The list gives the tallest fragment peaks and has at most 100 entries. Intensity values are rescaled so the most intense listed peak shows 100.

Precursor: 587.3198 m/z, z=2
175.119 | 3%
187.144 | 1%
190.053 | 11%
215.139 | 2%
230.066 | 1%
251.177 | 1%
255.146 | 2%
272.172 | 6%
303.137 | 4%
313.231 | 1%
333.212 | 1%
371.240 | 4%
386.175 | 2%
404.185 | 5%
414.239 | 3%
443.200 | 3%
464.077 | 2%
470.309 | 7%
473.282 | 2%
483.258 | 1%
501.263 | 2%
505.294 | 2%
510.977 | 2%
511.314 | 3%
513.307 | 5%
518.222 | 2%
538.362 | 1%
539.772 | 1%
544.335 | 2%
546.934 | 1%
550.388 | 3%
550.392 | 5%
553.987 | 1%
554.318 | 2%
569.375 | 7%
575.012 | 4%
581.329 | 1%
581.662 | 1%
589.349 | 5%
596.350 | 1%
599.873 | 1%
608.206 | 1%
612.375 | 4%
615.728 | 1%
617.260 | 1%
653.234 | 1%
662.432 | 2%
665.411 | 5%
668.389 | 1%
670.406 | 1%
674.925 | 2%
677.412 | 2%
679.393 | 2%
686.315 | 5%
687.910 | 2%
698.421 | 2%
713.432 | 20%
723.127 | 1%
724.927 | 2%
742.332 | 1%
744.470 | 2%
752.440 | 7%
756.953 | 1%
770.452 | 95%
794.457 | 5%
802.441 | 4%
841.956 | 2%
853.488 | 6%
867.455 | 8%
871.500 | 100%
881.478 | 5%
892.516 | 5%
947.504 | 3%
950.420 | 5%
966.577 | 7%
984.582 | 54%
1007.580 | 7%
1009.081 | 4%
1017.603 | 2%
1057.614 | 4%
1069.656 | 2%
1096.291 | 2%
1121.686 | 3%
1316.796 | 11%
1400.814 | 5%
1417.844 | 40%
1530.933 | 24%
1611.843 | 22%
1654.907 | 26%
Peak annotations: 175.12 (y1 +R); 272.17 (y2 +P); 371.24 (y3 +V); 470.31 (y4 +V); 569.38 (y5 +V); 713.43 (y7 +GS); 770.45 (y8 +G); 871.50 (y9 +T); 984.58 (y10 +I); 190.05 (b1 +(ac)-M(ox)); 303.14 (b2 +I); 404.19 (b3 +T); 255.15 (y2-NH3); 752.44 (y8-H2O); 853.49 (y9-H2O); 966.58 (y10-H2O); 386.18 (b3-H2O); 443.20 (b4-H2O); 686.32 (b7-H2O); 187.14 (int. IT-CO); 215.14 (int. IT)
Leading candidate: (ac)-M(ox)ITGGSVVVPR - 0.99
Chemical formula: C50H88N14O16S
Error: +2.3 ppm
Intensity explained: 55%
Backbone bonds with an ion: 9 of 10
Protein match: UBC core domain-containing protein (LOC112281613, A9SAD0)
Protein positions: 1-11
Organism: Physcomitrium patens
Precursor neutral mass: 1172.625 Da
Order not fixed by the main ion series: G5-S6

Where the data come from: This sample is of Physcomitrium patens origin. Protein cleavage by trypsin. The spectra were recorded on LTQ Orbitrap Velos.